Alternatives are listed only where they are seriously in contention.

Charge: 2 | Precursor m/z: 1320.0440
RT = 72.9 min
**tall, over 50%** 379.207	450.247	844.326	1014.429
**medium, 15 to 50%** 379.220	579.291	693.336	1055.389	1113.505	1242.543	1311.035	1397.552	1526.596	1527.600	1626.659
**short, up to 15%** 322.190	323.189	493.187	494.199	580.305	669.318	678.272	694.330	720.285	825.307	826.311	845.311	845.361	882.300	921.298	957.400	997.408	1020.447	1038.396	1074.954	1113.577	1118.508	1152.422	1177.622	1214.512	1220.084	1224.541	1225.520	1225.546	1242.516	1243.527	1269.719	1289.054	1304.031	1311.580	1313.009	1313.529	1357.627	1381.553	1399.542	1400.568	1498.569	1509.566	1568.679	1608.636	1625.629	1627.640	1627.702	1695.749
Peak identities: 322.190 (y2 +FR); 379.207 (y3 +G); 450.247 (y4 +A); 579.291 (y5 +E); 693.336 (y6 +N); 844.326 (y7 +C[Trioxidation]); 957.400 (y8 +I); 1014.429 (y9 +G); 1113.505 (y10 +V); 1242.543 (y11 +E); 493.187 (b4); 678.272 (b6 +GQ); 825.307 (b7 +M[Oxidation]); 1055.389 (b9 +TE); 1397.552 (b12 +DNI); 1526.596 (b13 +E); 826.311 (y7-H2O); 997.408 (y9-NH3); 1224.541 (y11-H2O); 1225.520 (y11-NH3); 669.318 (y12-H2O^2+); 1695.749 (y15-H2O); 1152.422 (b10-H2O); 1509.566 (b13-NH3); 1608.636 (b14-NH3); 1311.035 (precursor-H2O^2+); 1225.546 (y11-H2O 13C); 1527.600 (b13 13C)
Top hit: ESFEGQM[Oxidation]TEDNIEVGIC[Trioxidation]NEAGFR (high, 90%)
Modified residues: oxidation on M7 and trioxidation on C17; Chemical formula: C107H163N29O45S2; Precursor error: -2.5 ppm; Bonds covered: 14 of 22; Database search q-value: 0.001; Species: Homo sapiens; Neutral mass: 2638.073 Da

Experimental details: The biological material was derived from Homo sapiens. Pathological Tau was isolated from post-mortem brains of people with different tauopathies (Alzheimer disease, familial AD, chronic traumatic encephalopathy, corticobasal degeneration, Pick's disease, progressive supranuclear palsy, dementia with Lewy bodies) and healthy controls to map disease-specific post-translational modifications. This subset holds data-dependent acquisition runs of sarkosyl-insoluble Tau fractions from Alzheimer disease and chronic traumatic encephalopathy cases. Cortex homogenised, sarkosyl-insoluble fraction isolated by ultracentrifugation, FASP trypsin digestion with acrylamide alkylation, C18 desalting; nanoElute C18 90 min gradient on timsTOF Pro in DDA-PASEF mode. The proteins were cleaved with trypsin. The data come from timsTOF Pro.